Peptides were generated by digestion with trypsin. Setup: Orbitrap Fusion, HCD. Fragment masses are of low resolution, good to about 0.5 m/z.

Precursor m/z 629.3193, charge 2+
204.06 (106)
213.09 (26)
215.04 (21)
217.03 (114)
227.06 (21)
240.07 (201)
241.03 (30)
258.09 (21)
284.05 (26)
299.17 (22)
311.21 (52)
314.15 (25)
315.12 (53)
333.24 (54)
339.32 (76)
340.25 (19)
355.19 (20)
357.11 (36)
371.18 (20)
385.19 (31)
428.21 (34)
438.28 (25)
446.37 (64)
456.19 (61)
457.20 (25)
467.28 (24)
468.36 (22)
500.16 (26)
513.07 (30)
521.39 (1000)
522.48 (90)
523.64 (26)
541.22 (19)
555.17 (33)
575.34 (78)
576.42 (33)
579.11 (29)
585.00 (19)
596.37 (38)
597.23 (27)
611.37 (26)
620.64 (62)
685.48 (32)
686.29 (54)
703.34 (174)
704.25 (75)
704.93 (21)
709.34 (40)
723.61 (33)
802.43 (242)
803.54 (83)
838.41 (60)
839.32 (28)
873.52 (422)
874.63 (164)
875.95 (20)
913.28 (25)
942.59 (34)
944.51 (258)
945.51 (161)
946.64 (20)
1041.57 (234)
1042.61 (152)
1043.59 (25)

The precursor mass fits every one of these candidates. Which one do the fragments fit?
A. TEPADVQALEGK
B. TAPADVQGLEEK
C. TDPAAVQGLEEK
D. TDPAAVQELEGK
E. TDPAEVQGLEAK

Option D. b and y ion matches: 4 for A, 6 for B, 13 for C, 16 for D and 8 for E.

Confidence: near certain, 99%
Interpreted peaks: y2 = 204.06 | b2 = 217.03 | b3 = 314.15 | y3-H2O = 315.12 | y3 = 333.24 | a4 = 357.11 | b4 = 385.19 | b5-H2O = 438.28 | y4 = 446.37 | b5 = 456.19 | b5 M+1 = 457.20 | y10++ = 521.39 | y5 = 575.34 | y5 M+1 = 576.42 | y6 = 703.34 | y6 M+1 = 704.25 | y7 = 802.43 | y7 M+1 = 803.54 | y8 = 873.52 | y8 M+1 = 874.63 | y9 = 944.51 | y9 M+1 = 945.51 | y10 = 1041.57 | y10 M+1 = 1042.61